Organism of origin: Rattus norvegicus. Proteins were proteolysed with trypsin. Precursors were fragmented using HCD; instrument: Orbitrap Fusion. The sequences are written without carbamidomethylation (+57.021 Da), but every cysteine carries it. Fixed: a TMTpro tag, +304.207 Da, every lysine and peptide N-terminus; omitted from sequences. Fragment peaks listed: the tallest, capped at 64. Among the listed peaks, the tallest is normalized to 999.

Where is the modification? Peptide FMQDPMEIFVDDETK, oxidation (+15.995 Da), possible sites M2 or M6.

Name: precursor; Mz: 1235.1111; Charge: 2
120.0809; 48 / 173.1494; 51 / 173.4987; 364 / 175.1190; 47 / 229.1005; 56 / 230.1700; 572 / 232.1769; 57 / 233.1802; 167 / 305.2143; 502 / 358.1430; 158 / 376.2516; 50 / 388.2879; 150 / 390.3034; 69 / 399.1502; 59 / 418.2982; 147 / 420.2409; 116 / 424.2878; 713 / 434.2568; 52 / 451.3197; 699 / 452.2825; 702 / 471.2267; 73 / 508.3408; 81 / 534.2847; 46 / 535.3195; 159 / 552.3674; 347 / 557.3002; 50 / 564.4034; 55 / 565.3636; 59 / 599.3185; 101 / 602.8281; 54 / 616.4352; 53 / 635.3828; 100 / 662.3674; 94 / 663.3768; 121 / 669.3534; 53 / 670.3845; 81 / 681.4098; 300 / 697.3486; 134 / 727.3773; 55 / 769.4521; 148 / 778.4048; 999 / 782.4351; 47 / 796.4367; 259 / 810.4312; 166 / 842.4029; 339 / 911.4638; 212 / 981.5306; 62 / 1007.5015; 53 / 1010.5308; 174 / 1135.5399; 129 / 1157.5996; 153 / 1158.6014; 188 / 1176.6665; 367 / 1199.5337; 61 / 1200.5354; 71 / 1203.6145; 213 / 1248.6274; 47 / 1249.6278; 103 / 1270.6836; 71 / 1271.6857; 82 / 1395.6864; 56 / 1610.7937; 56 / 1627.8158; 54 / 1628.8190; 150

Assigned site M2: FM(ox)QDPMEIFVDDETK. Modification at M2 explains b2 at 599.3185, b3 at 727.3773 and b4 at 842.4029; modification at M6 does not.

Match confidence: 0.99
Identified fragments: 120.0809 -> imm. F; 305.2143 -> intact tag; 358.1430 -> int. PME; 424.2878 -> a1; 451.3197 -> y1; 452.2825 -> b1; 471.2267 -> int. PMEI; 535.3195 -> b2-CH4SO; 552.3674 -> y2; 599.3185 -> b2; 663.3768 -> b3-CH4SO; 681.4098 -> y3; 727.3773 -> b3; 778.4048 -> b4-CH4SO; 796.4367 -> y4; 842.4029 -> b4; 911.4638 -> y5; 1010.5308 -> y6; 1135.5399 -> b7-CH4SO; 1157.5996 -> y7; 1158.6014 -> y7 isotope; 1199.5337 -> b7; 1200.5354 -> b7 isotope; 1248.6274 -> b8-CH4SO; 1270.6836 -> y8; 1271.6857 -> y8 isotope; 1395.6864 -> b9-CH4SO; 1610.7937 -> y11-NH3; 1627.8158 -> y11